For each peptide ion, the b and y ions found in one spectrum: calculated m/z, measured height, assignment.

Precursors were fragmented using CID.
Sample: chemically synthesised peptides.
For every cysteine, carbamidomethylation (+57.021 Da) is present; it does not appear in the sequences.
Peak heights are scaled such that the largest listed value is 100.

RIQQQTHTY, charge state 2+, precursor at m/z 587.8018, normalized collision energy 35
```text
182.081/2 "y1"
270.192/2 "b2"
283.129/15 "y2"
378.212/3 "b6^2+"
398.251/8 "b3"
420.188/10 "y3"
446.741/72 "b7^2+"
453.209/1 "y7^2+"
497.265/100 "b8^2+"
509.751/3 "y8^2+"
521.235/6 "y4"
526.310/9 "b4"
649.294/1 "y5"
654.368/19 "b5"
755.416/37 "b6"
777.353/2 "y6"
892.475/34 "b7"
1018.495/1 "y8"
```

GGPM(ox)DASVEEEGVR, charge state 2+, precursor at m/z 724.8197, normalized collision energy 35
```text
331.209/9 "y3"
359.138/5 "b4"
460.251/12 "y4"
474.165/8 "b5"
545.202/11 "b6"
545.754/2 "y10^2+"
589.294/19 "y5"
632.234/8 "b7"
667.798/100 "y12^2+"
696.309/7 "y13^2+"
718.337/10 "y6"
731.303/2 "b8"
817.405/30 "y7"
860.345/5 "b9"
904.437/70 "y8"
975.474/28 "y9"
989.388/4 "b10"
1090.501/18 "y10"
1118.431/5 "b11"
1237.536/2 "y11"
1274.521/5 "b13"
```

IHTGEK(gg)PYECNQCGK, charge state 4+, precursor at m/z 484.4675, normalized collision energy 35
```text
147.113/1 "y1"
204.134/4 "y2"
246.615/1 "y4^2+"
251.150/4 "b2"
260.805/2 "b6^3+"
269.635/4 "b5^2+"
303.637/2 "y5^2+"
347.510/3 "b8^3+"
352.198/2 "b3"
364.165/23 "y3"
383.652/11 "y6^2+"
390.524/3 "b9^3+"
390.704/100 "b6^2+"
439.230/8 "b7^2+"
443.868/12 "b10^3+"
448.173/8 "y7^2+"
466.536/14 "y10^3+"
492.223/8 "y4"
509.550/1 "y11^3+"
520.762/12 "b8^2+"
524.568/27 "b12^3+"
528.557/1 "y12^3+"
538.262/8 "b5"
562.240/7 "y13^3+"
578.232/89 "y9^2+"
585.283/16 "b9^2+"
596.919/4 "b14^3+"
606.266/11 "y5"
665.298/10 "b10^2+"
699.300/5 "y10^2+"
722.320/4 "b11^2+"
766.297/2 "y6"
780.400/1 "b6"
786.349/2 "b12^2+"
```

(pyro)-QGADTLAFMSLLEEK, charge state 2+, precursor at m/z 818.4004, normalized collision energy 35
```text
240.098/1 "b3"
276.155/9 "y2"
355.125/2 "b4"
405.198/49 "y3"
456.173/23 "b5"
518.282/41 "y4"
534.276/3 "y9^2+"
569.257/30 "b6"
590.818/2 "y10^2+"
631.366/24 "y5"
640.294/83 "b7"
641.342/31 "y11^2+"
698.855/2 "y12^2+"
718.398/84 "y6"
734.374/2 "y13^2+"
762.884/3 "y14^2+"
787.362/67 "b8"
849.439/74 "y7"
918.403/39 "b9"
996.507/100 "y8"
1005.435/11 "b10"
1067.544/60 "y9"
1118.519/11 "b11"
1180.628/9 "y10"
1231.603/59 "b12"
1281.676/2 "y11"
1360.645/10 "b13"
1489.688/5 "b14"
```

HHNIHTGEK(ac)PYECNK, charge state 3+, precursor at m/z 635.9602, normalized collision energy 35
```text
251.630/2 "b4^2+"
261.156/5 "y2"
275.125/16 "b2"
275.618/4 "y4^2+"
320.159/6 "b5^2+"
357.150/3 "y5^2+"
370.683/13 "b6^2+"
389.168/2 "b3"
399.194/4 "b7^2+"
405.676/15 "y6^2+"
421.186/12 "y3"
463.715/13 "b8^2+"
490.729/13 "y7^2+"
502.252/10 "b4"
548.768/94 "b9^2+"
550.229/18 "y4"
555.250/2 "y8^2+"
583.761/2 "y9^2+"
597.294/6 "b10^2+"
639.311/3 "b5"
678.826/8 "b11^2+"
702.814/12 "y11^2+"
713.292/6 "y5"
740.359/2 "b6"
743.347/15 "b12^2+"
759.356/6 "y12^2+"
797.380/1 "b7"
810.345/100 "y6"
816.378/39 "y13^2+"
823.362/9 "b13^2+"
880.384/14 "b14^2+"
884.907/45 "y14^2+"
926.423/5 "b8"
980.451/13 "y7"
1096.528/9 "b9"
1109.493/3 "y8"
1166.515/9 "y9"
1267.562/5 "y10"
```

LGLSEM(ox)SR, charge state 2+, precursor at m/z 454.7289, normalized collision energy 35
```text
171.113/10 "b2"
175.119/3 "y1"
262.151/8 "y2"
284.197/15 "b3"
313.134/1 "y5^2+"
369.676/72 "y6^2+"
371.229/8 "b4"
398.187/6 "y7^2+"
409.186/18 "y3"
500.271/3 "b5"
538.229/38 "y4"
625.261/100 "y5"
647.307/4 "b6"
734.339/1 "b7"
738.345/26 "y6"
795.367/33 "y7"
```

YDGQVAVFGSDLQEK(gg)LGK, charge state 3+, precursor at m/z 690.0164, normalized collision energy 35
```text
204.134/1 "y2"
279.098/13 "b2"
280.182/2 "y4^2+"
317.218/4 "y3"
336.119/4 "b3"
408.732/2 "y6^2+"
464.178/9 "b4"
465.274/4 "y7^2+"
522.788/3 "y8^2+"
559.356/6 "y4"
563.246/11 "b5"
566.304/3 "y9^2+"
594.815/10 "y10^2+"
634.283/8 "b6"
668.349/53 "y11^2+"
717.883/15 "y12^2+"
733.352/8 "b7"
753.402/100 "y13^2+"
802.936/36 "y14^2+"
816.457/9 "y6"
866.965/9 "y15^2+"
876.415/2 "b15^2+"
880.420/3 "b8"
895.476/54 "y16^2+"
929.541/8 "y7"
937.441/1 "b9"
952.989/13 "y17^2+"
961.468/1 "b17^2+"
1024.473/4 "b10"
1044.568/1 "y8"
1131.600/2 "y9"
1139.500/3 "b11"
1188.622/2 "y10"
1335.690/2 "y11"
```

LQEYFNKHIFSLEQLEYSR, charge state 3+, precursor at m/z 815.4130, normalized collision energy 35
```text
242.150/14 "b2"
262.151/8 "y2"
334.174/1 "y5^2+"
371.193/15 "b3"
398.203/7 "y6^2+"
425.214/27 "y3"
462.725/1 "y7^2+"
519.267/3 "y8^2+"
530.764/10 "b8^2+"
534.256/7 "b4"
554.257/35 "y4"
562.783/1 "y9^2+"
587.306/47 "b9^2+"
636.317/8 "y10^2+"
660.840/33 "b10^2+"
667.341/42 "y5"
681.324/6 "b5"
692.859/14 "y11^2+"
704.356/33 "b11^2+"
760.898/34 "b12^2+"
761.388/51 "y12^2+"
795.367/57 "b6"
825.420/15 "b13^2+"
882.457/16 "y14^2+"
889.449/35 "b14^2+"
923.462/13 "b7"
924.442/70 "y7"
945.991/38 "b15^2+"
955.992/15 "y15^2+"
1010.512/38 "b16^2+"
1037.526/76 "y8"
1060.521/7 "b8"
1092.044/11 "b17^2+"
1102.045/100 "y17^2+"
1124.558/53 "y9"
1135.560/7 "b18^2+"
1166.074/4 "y18^2+"
1173.605/10 "b9"
1271.627/62 "y10"
1320.674/2 "b10"
1384.711/7 "y11"
1520.790/1 "b12"
1521.770/4 "y12"
1649.832/3 "b13"
```

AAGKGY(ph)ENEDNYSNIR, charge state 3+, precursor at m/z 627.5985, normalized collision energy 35
```text
245.143/1 "y4^2+"
288.203/7 "y2"
326.674/3 "y5^2+"
328.198/3 "b4"
379.149/3 "b7^2+"
383.696/7 "y6^2+"
385.219/100 "b5"
402.246/12 "y3"
436.171/15 "b8^2+"
441.209/6 "y7^2+"
489.278/39 "y4"
500.692/16 "b9^2+"
505.731/6 "y8^2+"
558.206/16 "b10^2+"
562.752/41 "y9^2+"
615.227/35 "b11^2+"
652.341/29 "y5"
696.759/19 "b12^2+"
740.275/4 "b13^2+"
748.788/3 "y11^2+"
757.292/4 "b7"
766.384/12 "y6"
777.299/2 "y12^2+"
797.296/6 "b14^2+"
841.346/2 "y13^2+"
853.838/8 "b15^2+"
869.857/4 "y14^2+"
871.335/6 "b8"
881.411/17 "y7"
905.376/2 "y15^2+"
1000.377/5 "b9"
1010.454/2 "y8"
1115.404/1 "b10"
```

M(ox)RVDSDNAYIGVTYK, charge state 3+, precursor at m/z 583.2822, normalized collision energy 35
```text
284.160/2 "y5^2+"
303.139/1 "b5^2+"
310.176/5 "y2"
340.703/9 "y6^2+"
360.653/3 "b6^2+"
411.224/14 "y3"
417.674/27 "b7^2+"
422.234/35 "y7^2+"
453.193/78 "b8^2+"
457.753/6 "y8^2+"
510.292/12 "y4"
514.774/10 "y9^2+"
518.239/5 "b4"
534.724/96 "b9^2+"
567.314/100 "y5"
572.288/5 "y10^2+"
591.266/18 "b10^2+"
605.271/4 "b5"
615.804/2 "y11^2+"
619.777/16 "b11^2+"
669.311/18 "b12^2+"
673.317/2 "y12^2+"
680.398/87 "y6"
719.835/8 "b13^2+"
720.298/12 "b6"
722.851/1 "y13^2+"
800.902/3 "y14^2+"
801.367/7 "b14^2+"
834.341/7 "b7"
843.461/57 "y7"
905.378/33 "b8"
914.498/7 "y8"
1028.541/2 "y9"
1068.442/14 "b9"
```

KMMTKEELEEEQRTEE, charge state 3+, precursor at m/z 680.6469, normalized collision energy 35
```text
260.143/2 "b2"
277.103/1 "y2"
375.188/1 "b6^2+"
378.151/2 "y3"
391.183/3 "b3"
439.709/1 "b7^2+"
492.231/3 "b4"
496.251/4 "b8^2+"
525.223/2 "y8^2+"
534.252/11 "y4"
560.772/4 "b9^2+"
581.765/2 "y9^2+"
620.326/6 "b5"
625.294/15 "b10^2+"
646.286/3 "y10^2+"
662.310/18 "y5"
689.815/2 "b11^2+"
749.368/2 "b6"
753.844/5 "b12^2+"
774.855/4 "y12^2+"
791.353/17 "y6"
825.379/10 "y13^2+"
831.895/10 "b13^2+"
878.411/3 "b7"
882.419/15 "b14^2+"
890.899/40 "y14^2+"
920.396/21 "y7"
946.940/38 "b15^2+"
956.419/100 "y15^2+"
991.495/4 "b8"
1049.438/11 "y8"
1120.538/3 "b9"
1162.522/3 "y9"
1291.565/1 "y10"
1420.607/1 "y11"
```

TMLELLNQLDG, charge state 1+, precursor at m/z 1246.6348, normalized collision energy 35
```text
432.209/1 "y4"
475.222/4 "b4"
546.252/7 "y5"
588.306/10 "b5"
659.336/10 "y6"
701.390/28 "b6"
772.420/13 "y7"
815.433/14 "b7"
901.463/4 "y8"
943.492/73 "b8"
1014.547/12 "y9"
1056.576/100 "b9"
1145.587/1 "y10"
1171.603/86 "b10"
```

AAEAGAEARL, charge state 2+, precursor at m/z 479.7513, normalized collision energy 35
```text
143.081/5 "b2"
272.124/20 "b3"
288.203/17 "y2"
343.161/28 "b4"
344.193/4 "y7^2+"
359.240/30 "y3"
400.183/21 "b5"
408.714/26 "y8^2+"
414.204/100 "b9^2+"
444.233/4 "y9^2+"
471.220/37 "b6"
488.283/29 "y4"
559.320/21 "y5"
600.262/10 "b7"
616.341/53 "y6"
671.299/7 "b8"
687.378/32 "y7"
816.421/7 "y8"
827.401/12 "b9"
```

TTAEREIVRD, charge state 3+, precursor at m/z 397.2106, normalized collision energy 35
```text
203.103/7 "b2"
389.214/1 "y3"
458.746/4 "y7^2+"
494.265/100 "y8^2+"
544.788/7 "y9^2+"
```